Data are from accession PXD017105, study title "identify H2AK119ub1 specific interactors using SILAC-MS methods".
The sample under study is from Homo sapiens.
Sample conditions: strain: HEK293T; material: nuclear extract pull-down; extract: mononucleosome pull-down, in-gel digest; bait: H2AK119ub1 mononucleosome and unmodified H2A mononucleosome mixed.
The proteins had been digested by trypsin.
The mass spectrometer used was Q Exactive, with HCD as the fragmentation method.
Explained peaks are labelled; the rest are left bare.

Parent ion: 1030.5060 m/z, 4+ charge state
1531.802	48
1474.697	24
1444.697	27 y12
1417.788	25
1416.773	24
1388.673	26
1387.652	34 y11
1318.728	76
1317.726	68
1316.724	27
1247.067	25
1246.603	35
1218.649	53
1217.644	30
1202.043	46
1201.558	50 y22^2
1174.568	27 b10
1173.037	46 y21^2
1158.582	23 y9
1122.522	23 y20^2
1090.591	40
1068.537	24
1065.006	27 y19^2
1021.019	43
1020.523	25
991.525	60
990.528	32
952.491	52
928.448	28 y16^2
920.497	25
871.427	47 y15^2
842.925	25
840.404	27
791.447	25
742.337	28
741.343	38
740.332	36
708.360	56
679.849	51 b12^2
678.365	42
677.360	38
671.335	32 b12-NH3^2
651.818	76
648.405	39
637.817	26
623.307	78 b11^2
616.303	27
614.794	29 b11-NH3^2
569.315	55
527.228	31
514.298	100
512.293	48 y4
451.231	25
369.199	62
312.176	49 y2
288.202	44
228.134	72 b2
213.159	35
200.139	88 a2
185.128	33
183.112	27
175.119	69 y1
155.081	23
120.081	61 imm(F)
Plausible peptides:
* QVFAENKDEIALVLFGTDGTDNPLSGGD(cam)QYQNITVHR | less likely, 15%
* QVFAENKDEIALVLFGTDGTDNPLSGGDQYQNITVH(cam)R | less likely, 10%
* QVFAENKDEIALVLFGTDGTD(cam)NPLSGGDQYQNITVHR | less likely, 5%
* another sequence or form | more likely than not, 70%
These differ only in where the modification sits.
Precursor neutral mass: 4117.995 Da